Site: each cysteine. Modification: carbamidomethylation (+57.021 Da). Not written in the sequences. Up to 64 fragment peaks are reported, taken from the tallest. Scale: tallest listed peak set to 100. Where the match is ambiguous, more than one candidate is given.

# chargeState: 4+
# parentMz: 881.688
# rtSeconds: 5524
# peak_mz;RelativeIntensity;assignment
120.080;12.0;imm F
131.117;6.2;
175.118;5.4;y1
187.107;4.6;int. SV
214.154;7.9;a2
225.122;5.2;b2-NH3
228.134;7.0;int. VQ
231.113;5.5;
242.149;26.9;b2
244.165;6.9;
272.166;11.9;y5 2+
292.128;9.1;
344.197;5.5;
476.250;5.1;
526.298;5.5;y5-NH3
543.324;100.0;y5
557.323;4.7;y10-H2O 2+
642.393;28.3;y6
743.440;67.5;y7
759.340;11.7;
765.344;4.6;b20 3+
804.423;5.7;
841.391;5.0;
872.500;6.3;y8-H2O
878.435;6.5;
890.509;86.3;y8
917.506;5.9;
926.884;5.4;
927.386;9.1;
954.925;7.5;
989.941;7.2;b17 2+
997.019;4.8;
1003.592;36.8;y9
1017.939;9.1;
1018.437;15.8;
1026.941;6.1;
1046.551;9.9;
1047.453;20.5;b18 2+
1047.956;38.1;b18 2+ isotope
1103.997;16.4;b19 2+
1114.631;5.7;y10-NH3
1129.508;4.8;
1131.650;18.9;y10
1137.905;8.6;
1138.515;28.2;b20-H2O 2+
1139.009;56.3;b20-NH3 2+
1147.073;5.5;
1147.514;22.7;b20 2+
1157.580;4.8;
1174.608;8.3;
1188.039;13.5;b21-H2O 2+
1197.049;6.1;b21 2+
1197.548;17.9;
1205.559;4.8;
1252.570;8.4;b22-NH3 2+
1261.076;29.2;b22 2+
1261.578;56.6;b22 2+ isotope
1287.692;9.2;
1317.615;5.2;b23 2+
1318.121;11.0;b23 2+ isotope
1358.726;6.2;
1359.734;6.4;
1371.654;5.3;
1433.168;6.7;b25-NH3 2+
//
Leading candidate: LQSDYVTDDHDREFSVADLSVQIFTVPSLAR (probable, 90%)
Elemental formula: C155H239N41O53
Calculated mass: 3522.7267 Da
Matched intensity: 78%
Protein's organism: Homo sapiens
Neutral mass: 3522.723 Da

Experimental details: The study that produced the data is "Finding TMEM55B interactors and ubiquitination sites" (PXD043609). Material from Homo sapiens was analysed. The sample: strain: U2OS; material: cells; genotype: overexpression of TMEM55B-GFP; extract: GFP immunoprecipitation, gel bands. For digestion, trypsin was used. For these measurements the instrument was Orbitrap Fusion Lumos and fragmentation was done by HCD.